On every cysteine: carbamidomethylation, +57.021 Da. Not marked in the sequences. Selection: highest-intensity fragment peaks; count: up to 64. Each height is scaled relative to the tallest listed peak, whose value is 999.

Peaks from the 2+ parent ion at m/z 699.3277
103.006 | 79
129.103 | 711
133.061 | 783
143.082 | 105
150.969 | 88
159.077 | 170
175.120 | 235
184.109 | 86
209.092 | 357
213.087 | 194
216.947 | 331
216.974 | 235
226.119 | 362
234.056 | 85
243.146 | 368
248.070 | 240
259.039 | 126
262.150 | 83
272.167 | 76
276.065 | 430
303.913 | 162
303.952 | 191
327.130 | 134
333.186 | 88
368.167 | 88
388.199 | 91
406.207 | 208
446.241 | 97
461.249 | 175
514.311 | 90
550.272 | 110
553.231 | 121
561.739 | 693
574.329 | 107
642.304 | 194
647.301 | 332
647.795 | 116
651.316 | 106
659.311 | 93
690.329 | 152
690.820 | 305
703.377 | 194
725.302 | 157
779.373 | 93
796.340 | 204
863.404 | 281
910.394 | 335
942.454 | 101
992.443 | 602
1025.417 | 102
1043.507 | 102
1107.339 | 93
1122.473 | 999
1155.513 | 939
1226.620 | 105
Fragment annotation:
  175.12 y1
  262.15 y2
  333.19 y3
  461.25 y4
  574.33 y5
  703.38 y6
  863.40 y7
  992.44 y8
  1155.51 y9
  642.30 y10^2+
  243.15 b2
  406.21 b3
  226.12 b2-17
  388.20 b3-18
  690.33 precursor-18^2+
  690.82 precursor-17^2+
Sequence: NKYECEIQASR - 99%
Chemical formula: C57H92N18O21S; Monoisotopic mass: 1396.6405 Da; Mass error: +0.2 ppm; Species: Mus musculus; Order not shown by the fragments: none

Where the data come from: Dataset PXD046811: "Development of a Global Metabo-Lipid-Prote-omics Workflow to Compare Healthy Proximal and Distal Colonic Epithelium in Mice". The sample analysed here came from Mus musculus. The sample: genotype: wild type; health: healthy. Protease: trypsin. Precursors were fragmented using HCD; instrument: Q Exactive HF-X.